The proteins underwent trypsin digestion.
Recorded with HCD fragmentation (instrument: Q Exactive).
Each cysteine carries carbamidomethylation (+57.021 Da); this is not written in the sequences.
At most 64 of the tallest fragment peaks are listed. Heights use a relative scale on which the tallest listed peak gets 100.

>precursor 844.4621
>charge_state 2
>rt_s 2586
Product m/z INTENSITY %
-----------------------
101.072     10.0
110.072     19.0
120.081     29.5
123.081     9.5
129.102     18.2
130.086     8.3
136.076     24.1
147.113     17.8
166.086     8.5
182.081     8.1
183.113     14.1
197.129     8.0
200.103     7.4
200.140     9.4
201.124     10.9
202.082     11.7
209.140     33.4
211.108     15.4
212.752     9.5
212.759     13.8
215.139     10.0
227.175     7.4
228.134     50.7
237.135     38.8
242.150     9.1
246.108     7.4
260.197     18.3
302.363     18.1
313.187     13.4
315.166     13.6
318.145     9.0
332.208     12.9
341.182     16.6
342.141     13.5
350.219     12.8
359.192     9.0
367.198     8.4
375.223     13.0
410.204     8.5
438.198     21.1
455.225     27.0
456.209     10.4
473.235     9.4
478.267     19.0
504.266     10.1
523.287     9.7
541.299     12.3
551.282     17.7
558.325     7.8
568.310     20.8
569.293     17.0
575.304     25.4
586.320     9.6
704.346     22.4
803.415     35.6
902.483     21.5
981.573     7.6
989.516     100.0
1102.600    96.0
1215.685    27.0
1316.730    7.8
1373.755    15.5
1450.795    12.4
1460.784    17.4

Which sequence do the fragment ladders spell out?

Precursor at m/z 844.4621 and 2+, hence neutral mass 1686.910 Da.

Reading from the C-terminal end, the y series starts at water plus a proton (19.018):
y1 147.113: +128.095 = K
y2 260.197: +113.084 = L/I
y3 375.223: +115.026 = D
y4 504.266: +129.043 = E
y5 575.304: +71.038 = A
y6 704.346: +129.042 = a mass that would fit E
y7 803.415: +99.069 = V
y8 902.483: +99.068 = V
y9 989.516: +87.033 = S
y10 1102.600: +113.084 = L/I
y11 1215.685: +113.085 = L/I
y12 1316.730: +101.045 = T
y13 1373.755: +57.025 = G
y14 1460.784: +87.029 = S
Mass difference, last y ion to MH+: 227.13 = a mass that would fit A + R, or L/I + N, or Q + V

b series, read from the N-terminus, starting from a proton (1.007):
b2 228.134: +227.127 = a mass that would fit A + R, or L/I + N, or Q + V
b3 315.166: +87.032 = S
b5 473.235: +158.069 = a mass that would fit A + S, or G + T
b6 586.320: +113.085 = L/I

Reading, N- to C-terminus: {227.127}SGTLLSVV{129.042}AEDLK (unresolved stretches are given as masses). L is written for L/I.

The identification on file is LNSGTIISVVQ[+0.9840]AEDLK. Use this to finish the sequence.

227.127: LN, 227.127 by calculation
129.042: Q[+0.9840], 129.043 by calculation
Whole peptide: calculated 1686.904 Da, measured 1686.910.

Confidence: near certain
Ion assignments: [(129.102, "y1-18"), (130.086, "y1-17"), (147.113, "y1"), (183.113, "int. IS-18"), (197.129, "int. TI-18"), (200.140, "a2"), (201.124, "int. IS"), (202.082, "int. NS"), (211.108, "b2-17"), (215.139, "int. TI"), (227.175, "int. II"), (228.134, "b2"), (246.108, "int. SGT"), (260.197, "y2"), (315.166, "b3"), (359.192, "int. SGTI"), (375.223, "y3"), (455.225, "b5-18"), (456.209, "b5-17"), (473.235, "b5"), (504.266, "y4"), (558.325, "a6"), (568.310, "b6-18"), (569.293, "b6-17"), (575.304, "y5"), (586.320, "b6"), (704.346, "y6"), (803.415, "y7"), (902.483, "y8"), (989.516, "y9"), (1102.600, "y10"), (1215.685, "y11"), (1316.730, "y12"), (1373.755, "y13"), (1460.784, "y14")]